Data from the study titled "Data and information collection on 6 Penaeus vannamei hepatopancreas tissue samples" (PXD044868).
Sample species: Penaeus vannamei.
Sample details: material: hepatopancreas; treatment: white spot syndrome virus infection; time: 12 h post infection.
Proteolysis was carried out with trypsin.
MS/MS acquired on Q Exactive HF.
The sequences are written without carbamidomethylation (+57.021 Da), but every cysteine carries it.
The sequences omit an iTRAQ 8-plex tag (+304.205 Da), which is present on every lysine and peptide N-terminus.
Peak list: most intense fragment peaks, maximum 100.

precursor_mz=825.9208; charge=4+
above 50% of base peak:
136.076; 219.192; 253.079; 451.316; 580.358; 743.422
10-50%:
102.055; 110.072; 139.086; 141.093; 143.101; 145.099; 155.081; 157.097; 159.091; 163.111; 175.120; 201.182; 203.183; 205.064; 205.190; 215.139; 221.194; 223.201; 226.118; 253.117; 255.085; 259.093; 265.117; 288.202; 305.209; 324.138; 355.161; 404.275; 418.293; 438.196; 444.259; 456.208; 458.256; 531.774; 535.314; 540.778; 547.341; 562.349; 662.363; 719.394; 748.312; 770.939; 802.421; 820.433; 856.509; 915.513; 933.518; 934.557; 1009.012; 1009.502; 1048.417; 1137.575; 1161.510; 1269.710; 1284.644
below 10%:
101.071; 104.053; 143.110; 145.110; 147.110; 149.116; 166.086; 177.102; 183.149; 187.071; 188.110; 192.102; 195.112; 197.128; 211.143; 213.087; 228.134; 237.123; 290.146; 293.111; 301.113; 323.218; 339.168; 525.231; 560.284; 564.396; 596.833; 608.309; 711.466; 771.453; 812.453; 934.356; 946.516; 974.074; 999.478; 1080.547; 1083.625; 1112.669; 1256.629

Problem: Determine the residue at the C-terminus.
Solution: That is lysine (K).

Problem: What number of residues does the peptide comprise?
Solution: It contains 24 residues.

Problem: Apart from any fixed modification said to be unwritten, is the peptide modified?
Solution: Modified: yes (deamidation on N3 and oxidation on M7).

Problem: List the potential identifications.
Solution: IEN(deam)GTIM(ox)GFPGAETYEGENLLYEK
Estimated probability: 99%

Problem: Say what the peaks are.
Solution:
mz,ion
451.316,y(1)
136.076,imm Y
743.422,y(3)
580.358,y(2)
933.518,b(6)
418.293,b(1)
856.509,y(4)
1284.644,b(9)
355.161,internal PGAE
820.433,b(5)
1137.575,b(8)
662.363,b(3)
547.341,b(2)
802.421,b(5)-H2O
226.118,internal PGA
102.055,imm E
719.394,b(4)
1009.012,y(15)²⁺
562.349,y(2)-H2O
915.513,b(6)-H2O
456.208,internal PGAET
1269.710,y(8)
1080.547,b(7)
104.053,imm M
301.113,internal GEN
1083.625,y(6)